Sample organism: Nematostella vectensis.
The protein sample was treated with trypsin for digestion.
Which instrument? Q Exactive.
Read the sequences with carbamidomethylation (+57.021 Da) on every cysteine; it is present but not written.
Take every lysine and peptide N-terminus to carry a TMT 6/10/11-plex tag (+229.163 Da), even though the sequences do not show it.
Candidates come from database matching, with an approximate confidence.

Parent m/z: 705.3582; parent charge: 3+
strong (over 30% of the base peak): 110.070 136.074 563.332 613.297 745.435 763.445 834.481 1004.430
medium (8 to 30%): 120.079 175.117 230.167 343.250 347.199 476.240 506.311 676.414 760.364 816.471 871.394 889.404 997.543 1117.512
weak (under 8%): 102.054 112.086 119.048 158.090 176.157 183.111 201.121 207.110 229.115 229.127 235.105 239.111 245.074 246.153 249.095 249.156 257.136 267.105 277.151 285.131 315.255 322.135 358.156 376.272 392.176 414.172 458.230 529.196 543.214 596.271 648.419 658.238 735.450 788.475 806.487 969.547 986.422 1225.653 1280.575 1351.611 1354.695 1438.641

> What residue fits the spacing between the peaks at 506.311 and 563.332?
The gap comes to 57.021. The residue that fits is glycine (G), residue mass 57.021.

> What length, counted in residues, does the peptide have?
Its length is 16 residues.

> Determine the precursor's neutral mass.
2113.053 Da, found by subtracting 1.00728 from the m/z and multiplying the difference by 3.

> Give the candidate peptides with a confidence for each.
IYGISAYLDEFHETAR
Probability: 99%
Competing matches: n/a

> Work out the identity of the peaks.
imm(E)	102.054
imm(H)	110.070
imm(R-NH3)	112.086
imm(F)	120.079
imm(Y)	136.074
y1-NH3	158.090
y1	175.117
int. IS-H2O	183.111
int. IS	201.121
int. AY-CO	207.110
int. LD	229.115
y2-NH3	229.127
whole tag	230.167
int. AY	235.105
int. HE-CO	239.111
int. DE	245.074
y2	246.153
int. HE-H2O	249.095
int. YL-CO	249.156
int. FH-CO	257.136
int. HE	267.105
int. YL	277.151
int. FH	285.131
a1	315.255
int. SAY	322.135
b1	343.250
y3	347.199
int. LDE	358.156
int. YLD	392.176
int. EFH	414.172
y4-H2O	458.230
y4	476.240
b2	506.311
int. DEFH	529.196
int. EFHE	543.214
b3	563.332
y5-NH3	596.271
y5	613.297
a4	648.419
b4	676.414
a5	735.450
b5-H2O	745.435
y6	760.364
b5	763.445
a6	806.487
b6-H2O	816.471
b6	834.481
y7-H2O	871.394
y7	889.404
a7	969.547
y8-H2O	986.422
b7	997.543
y8	1004.430
y9	1117.512
b9	1225.653
y10	1280.575
y11	1351.611
b10	1354.695
y12	1438.641